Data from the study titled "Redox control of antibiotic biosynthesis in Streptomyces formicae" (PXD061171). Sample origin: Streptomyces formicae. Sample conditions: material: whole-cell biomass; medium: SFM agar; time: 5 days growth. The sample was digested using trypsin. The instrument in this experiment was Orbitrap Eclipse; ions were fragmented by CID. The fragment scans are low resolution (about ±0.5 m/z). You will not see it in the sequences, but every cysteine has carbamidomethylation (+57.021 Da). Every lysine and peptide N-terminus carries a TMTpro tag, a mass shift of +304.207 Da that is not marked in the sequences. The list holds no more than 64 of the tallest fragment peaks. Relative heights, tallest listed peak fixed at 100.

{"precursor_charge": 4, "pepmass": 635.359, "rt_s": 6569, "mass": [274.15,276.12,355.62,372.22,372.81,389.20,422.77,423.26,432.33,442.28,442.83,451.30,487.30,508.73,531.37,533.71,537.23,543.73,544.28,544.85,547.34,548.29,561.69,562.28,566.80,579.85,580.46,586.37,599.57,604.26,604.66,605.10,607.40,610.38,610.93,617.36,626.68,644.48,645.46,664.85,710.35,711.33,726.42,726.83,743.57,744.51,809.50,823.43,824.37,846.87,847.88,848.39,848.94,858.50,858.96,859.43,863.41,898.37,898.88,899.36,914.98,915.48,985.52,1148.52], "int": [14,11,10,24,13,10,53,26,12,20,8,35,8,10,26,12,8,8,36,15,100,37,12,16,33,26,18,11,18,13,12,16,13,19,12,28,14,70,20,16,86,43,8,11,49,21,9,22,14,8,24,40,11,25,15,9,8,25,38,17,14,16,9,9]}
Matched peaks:
274.15,y4++
422.77,b5++
451.30,b6++
531.37,b2
547.34,y4
548.29,y4 M+1
626.68,y10++
644.48,b3 or b10++
710.35,y5
711.33,y5 M+1
726.83,y12++
743.57,b4
823.43,y6
824.37,y6 M+1
848.39,y15++
858.50,b14++
898.88,y16++
914.98,b15++
Assignment: ILIVTGDAAESLEVLYPFQR (fairly confident, 90%)
Matched intensity: 50%
Bond coverage: 9 of 19
Protein match: ThiJ/PfpI family protein (KY5_3164, A0A291Q977)
Taxon: Streptomyces formicae